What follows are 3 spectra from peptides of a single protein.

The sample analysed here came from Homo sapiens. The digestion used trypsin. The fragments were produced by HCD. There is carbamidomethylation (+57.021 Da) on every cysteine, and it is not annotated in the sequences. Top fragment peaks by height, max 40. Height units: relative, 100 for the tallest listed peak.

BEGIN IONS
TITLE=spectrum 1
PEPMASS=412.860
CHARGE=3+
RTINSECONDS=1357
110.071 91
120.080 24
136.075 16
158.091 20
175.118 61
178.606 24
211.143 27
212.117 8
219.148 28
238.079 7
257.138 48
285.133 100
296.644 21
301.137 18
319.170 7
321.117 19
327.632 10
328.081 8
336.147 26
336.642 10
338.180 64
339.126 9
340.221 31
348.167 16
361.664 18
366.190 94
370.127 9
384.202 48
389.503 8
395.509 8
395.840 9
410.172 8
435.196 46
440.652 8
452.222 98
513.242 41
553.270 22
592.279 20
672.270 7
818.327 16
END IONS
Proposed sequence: HFVENGTNYR, 0.99
Fragment assignments: {"Imm-H": 110.071, "Imm-F": 120.080, "Imm-Y": 136.075, "y1-NH3": 158.091, "y1": 175.118, "a2": 257.138, "b2": 285.133, "y5-H2O^2": 296.644, "y2": 338.180, "b3-H2O": 366.190, "b3": 384.202, "y3-NH3": 435.196, "y3": 452.222, "b4": 513.242, "y4": 553.270, "y5-H2O": 592.279}

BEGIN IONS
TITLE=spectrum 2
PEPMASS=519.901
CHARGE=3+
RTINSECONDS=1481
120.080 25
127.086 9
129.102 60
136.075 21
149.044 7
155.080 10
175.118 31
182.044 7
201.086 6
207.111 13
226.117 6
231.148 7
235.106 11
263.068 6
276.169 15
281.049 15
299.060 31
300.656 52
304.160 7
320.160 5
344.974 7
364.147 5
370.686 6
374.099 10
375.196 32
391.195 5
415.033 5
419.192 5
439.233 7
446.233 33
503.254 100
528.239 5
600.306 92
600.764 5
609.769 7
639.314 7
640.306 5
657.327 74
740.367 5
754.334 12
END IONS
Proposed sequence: FKYAEDM(ox)GPGAAER, 0.99
Fragment assignments: {"Imm-F": 120.080, "internal GP-CO": 127.086, "Imm-Y": 136.075, "internal GP": 155.080, "y1": 175.118, "internal AE": 201.086, "internal YA-CO": 207.111, "internal PGA": 226.117, "internal YA": 235.106, "internal DM(ox)": 263.068, "b2": 276.169, "y6^2": 300.656, "y2": 304.160, "b5^2": 320.160, "internal YAE": 364.147, "y3": 375.196, "b3": 439.233, "y4": 446.233, "y5": 503.254, "y6": 600.306, "b5": 639.314, "y7-NH3": 640.306, "y7": 657.327, "y8-CH4SO": 740.367, "b6": 754.334}

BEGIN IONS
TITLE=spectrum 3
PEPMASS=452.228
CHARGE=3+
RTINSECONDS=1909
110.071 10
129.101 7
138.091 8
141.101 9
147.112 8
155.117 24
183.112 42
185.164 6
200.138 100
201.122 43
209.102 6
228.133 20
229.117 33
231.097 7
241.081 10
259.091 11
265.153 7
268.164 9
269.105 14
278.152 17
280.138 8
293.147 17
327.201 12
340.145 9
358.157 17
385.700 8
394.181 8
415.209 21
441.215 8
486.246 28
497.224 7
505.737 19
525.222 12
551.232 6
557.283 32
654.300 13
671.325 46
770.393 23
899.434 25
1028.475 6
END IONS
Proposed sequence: NLVEEVNAAHMK, 0.99
Fragment assignments: {"Imm-H": 110.071, "y1-H2O": 129.101, "y1": 147.112, "a2": 200.138, "internal VE-CO": 201.122, "internal AH": 209.102, "b2": 228.133, "internal VE": 229.117, "internal EE-CO": 231.097, "internal EE-H2O": 241.081, "internal EE": 259.091, "internal HM": 269.105, "y2": 278.152, "internal AAH": 280.138, "b3": 327.201, "internal VEE": 358.157, "y7^2": 385.700, "internal NAAH": 394.181, "y3": 415.209, "y8-H2O^2": 441.215, "y4": 486.246, "y9-H2O^2": 505.737, "y5": 557.283, "y6-NH3": 654.300, "y6": 671.325, "y7": 770.393, "y8": 899.434, "y9": 1028.475}

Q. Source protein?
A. P2X purinoceptor 1 (P2RX1, P51575).

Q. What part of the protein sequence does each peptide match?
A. NLVEEVNAAHMK (204-215), HFVENGTNYR (296-305), FKYAEDMGPGAAER (368-381).

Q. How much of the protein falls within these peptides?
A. 9% (36 of 399 residues).